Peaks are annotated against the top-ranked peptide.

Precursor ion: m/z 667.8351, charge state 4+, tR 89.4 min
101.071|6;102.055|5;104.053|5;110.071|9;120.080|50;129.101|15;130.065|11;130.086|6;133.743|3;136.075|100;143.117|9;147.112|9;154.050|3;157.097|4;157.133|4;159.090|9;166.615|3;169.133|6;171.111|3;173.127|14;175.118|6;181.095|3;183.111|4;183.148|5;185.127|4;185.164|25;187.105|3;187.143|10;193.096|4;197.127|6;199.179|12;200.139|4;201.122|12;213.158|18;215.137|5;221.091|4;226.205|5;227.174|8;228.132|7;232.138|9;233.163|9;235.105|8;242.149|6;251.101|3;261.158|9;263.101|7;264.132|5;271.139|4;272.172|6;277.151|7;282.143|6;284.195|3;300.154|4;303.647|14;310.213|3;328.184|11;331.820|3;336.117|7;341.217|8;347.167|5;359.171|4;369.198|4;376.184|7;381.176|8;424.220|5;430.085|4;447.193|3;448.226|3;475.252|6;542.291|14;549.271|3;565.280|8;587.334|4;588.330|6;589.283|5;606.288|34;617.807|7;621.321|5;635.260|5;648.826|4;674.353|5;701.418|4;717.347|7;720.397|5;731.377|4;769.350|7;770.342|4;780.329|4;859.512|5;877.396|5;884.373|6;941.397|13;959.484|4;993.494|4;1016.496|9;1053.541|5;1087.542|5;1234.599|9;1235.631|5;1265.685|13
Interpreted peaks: 147.112 -> y1 | 381.176 -> y3 | 606.288 -> y5 | 303.647 -> y5++ | 769.350 -> y6 | 884.373 -> y7 | 941.397 -> y8 | 213.158 -> b2 | 328.184 -> b3 | 475.252 -> b4 | 588.330 -> b5 | 701.418 -> b6 | 1265.685 -> b11 | 129.101 -> y1-H2O | 130.086 -> y1-NH3 | 542.291 -> y5-CH4SO | 877.396 -> y8-CH4SO | 185.164 -> a2 | 143.117 -> internal LG-CO | 157.133 -> internal LA-CO | 171.111 -> internal LG | 185.127 -> internal LA | 193.096 -> internal YG-CO | 199.179 -> internal IL-CO | 221.091 -> internal YG | 227.174 -> internal IL | 233.163 -> internal FI-CO | 235.105 -> internal DF-CO | 261.158 -> internal FI | 263.101 -> internal DF | 282.143 -> internal PTT-H2O | 284.195 -> internal ILG | 300.154 -> internal PTT | 336.117 -> internal YGD | 376.184 -> internal LDF | 635.260 -> internal PTTYGD | 101.071 -> imm(Q) | 104.053 -> imm(M) | 110.071 -> imm(H) | 120.080 -> imm(F) | 136.075 -> imm(Y) | 159.090 -> imm(W)
Proposed sequence: VLDFILGWHLAPTTYGDYPQSM(ox)K (prob. 0.99)
Elemental formula: C125H182N28O35S
Theoretical neutral mass: 2667.3043 Da
Share of listed intensity explained: 62%
Measured neutral mass: 2667.311 Da

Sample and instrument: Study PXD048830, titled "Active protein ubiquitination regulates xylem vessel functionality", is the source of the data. This one is from Arabidopsis thaliana. Conditions of this sample: material: seedling; treatment: dexamethasone (DEX); dose: 10 uM; time: 6 h; medium: Murashige and Skoog medium; extract: ubiquitin remnant (K-ε-GG) peptide immunoprecipitation. Digest: trypsin. Instrument and fragmentation method: Q Exactive Plus, HCD.